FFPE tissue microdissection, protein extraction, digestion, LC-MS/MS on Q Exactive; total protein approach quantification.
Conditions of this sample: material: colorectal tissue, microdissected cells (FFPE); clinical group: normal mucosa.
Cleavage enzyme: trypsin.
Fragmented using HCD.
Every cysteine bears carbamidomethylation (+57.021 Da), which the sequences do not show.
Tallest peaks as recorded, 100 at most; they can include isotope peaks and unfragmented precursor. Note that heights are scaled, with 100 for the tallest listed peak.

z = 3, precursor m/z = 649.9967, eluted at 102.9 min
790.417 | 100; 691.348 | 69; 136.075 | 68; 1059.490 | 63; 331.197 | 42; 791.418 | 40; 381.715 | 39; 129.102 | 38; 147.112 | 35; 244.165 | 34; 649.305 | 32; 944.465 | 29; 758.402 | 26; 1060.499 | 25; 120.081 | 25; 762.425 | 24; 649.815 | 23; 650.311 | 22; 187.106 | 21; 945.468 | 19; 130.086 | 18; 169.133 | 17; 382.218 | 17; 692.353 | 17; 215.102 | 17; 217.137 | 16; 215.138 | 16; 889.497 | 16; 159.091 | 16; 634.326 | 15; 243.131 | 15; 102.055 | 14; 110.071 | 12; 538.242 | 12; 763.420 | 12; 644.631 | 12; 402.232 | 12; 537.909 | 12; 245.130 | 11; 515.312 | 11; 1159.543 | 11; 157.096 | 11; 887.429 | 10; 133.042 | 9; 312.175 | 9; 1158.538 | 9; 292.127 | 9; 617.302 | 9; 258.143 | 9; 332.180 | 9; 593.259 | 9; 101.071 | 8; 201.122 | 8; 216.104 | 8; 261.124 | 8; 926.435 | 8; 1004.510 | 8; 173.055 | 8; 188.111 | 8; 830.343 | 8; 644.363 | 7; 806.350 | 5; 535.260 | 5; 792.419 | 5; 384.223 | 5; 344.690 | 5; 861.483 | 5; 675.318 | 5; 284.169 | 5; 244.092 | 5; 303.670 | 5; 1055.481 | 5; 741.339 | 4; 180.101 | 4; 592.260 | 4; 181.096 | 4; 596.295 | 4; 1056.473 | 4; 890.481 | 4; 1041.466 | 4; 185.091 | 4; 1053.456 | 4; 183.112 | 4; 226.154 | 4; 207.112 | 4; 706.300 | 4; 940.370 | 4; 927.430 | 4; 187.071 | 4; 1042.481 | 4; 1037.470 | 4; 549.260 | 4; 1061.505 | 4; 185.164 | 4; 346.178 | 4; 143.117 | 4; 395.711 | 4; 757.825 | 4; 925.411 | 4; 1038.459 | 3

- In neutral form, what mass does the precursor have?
  Neutral mass: 1946.968 Da; formula: (m/z − 1.00728) × 3.

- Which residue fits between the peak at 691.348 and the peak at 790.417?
  The spacing of 99.069 matches valine (V), whose residue mass is 99.068.

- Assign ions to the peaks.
  147.11: y1 +K
244.17: y2 +P
331.20: y3 +S
402.23: y4 +A
515.31: y5 +L
644.36: y6 +E
758.40: y7 +N
944.47: y9 +GE
1059.49: y10 +D
535.26: b5
634.33: b6 +V
691.35: b7 +G
346.18: b7++
790.42: b8 +V
395.71: b8++
1004.51: b10 +VD
129.10: y1-H2O
130.09: y1-NH3
226.15: y2-H2O
157.10: y3-H2O++
384.22: y4-H2O
617.30: b6-NH3
762.43: a8
173.06: internal DG
185.09: internal SP
187.07: internal GE
187.11: internal VD-CO
215.10: internal VD
215.14: internal EL-CO
243.13: internal EL
244.09: internal EN
102.06: immonium E
136.08: immonium Y
692.35: b7 isotope
791.42: b8 isotope
792.42: b8 2nd isotope
945.47: y9 isotope
1060.50: y10 isotope
1061.51: y10 2nd isotope

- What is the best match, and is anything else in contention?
  GGRTYVGVVDGENELASPK, firm

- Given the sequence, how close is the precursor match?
  Compared with the calculated m/z (649.9972), the error amounts to -0.8 ppm.

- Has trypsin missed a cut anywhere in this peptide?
  The missed-cleavage count is 1, with no cut after R3.

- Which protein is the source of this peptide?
  Villin-1 (VIL1, P09327), residues 203 to 221.